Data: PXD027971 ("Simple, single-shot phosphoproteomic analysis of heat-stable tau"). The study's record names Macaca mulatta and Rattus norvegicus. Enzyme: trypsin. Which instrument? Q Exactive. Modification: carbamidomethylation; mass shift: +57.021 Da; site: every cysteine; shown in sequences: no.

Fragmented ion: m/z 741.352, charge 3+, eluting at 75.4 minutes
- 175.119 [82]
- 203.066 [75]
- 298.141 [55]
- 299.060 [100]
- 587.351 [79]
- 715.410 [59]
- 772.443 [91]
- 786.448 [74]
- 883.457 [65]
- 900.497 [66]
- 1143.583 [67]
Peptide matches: {"DSLGAYASQDANEQGQNLGKR": "90%"}
Modifications: none
Formula: C90H144N30O36
Monoisotopic mass: 2221.0360 Da
Explained intensity: 61%
Cleavages seen: 6 of 20
Observed mass: 2221.034 Da
Order taken from the database: D1-S2, L3-A11, N12-E13, Q16-K20
Peak labels:
175.119 y1
203.066 b2
298.141 b3-H2O
715.410 y6
772.443 y7
900.497 y8
1143.583 y10